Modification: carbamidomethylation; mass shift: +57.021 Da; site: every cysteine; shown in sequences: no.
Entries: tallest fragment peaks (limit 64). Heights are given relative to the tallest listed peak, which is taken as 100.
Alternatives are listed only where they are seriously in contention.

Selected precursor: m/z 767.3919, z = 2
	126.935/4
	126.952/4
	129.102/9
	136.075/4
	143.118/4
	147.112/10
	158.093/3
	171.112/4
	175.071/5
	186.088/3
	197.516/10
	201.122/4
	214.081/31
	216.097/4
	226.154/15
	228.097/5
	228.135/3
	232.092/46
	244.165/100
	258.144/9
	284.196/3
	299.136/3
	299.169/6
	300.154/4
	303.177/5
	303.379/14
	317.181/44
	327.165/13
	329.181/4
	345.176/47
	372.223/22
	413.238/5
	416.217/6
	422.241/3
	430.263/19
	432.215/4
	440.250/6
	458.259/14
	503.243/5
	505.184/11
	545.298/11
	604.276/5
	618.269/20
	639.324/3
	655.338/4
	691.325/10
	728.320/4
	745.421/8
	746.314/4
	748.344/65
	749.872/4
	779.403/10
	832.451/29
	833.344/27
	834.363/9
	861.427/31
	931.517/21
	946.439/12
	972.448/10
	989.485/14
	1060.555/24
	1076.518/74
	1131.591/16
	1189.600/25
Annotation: 129.102 y1-H2O; 143.118 internal GL-CO; 147.112 y1; 171.112 internal GL; 175.071 b2; 201.122 internal LS; 214.081 b3-H2O; 216.097 internal SQ; 226.154 y2-H2O; 232.092 b3; 244.165 y2; 258.144 internal SGL; 284.196 internal GLL; 299.169 internal QLG; 317.181 a4; 327.165 b4-H2O; 329.181 internal LSQ; 345.176 b4; 416.217 y4; 430.263 a5; 440.250 b5-H2O; 458.259 b5; 503.243 y5; 655.338 b7-H2O; 691.325 y7; 748.344 y8; 861.427 y9; 989.485 y10; 1076.518 y11; 1189.600 y12
Best candidate: SSGLLSQLGSTSGDPK
Conf.: 0.99
Other contenders: nothing close
Calculated mass: 1532.7682 Da; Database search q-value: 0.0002; Observed mass: 1532.769 Da; Order not fixed by the main ion series: S10-T11, G13-D14

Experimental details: The digesting enzyme was trypsin. Fragmentation technique: HCD.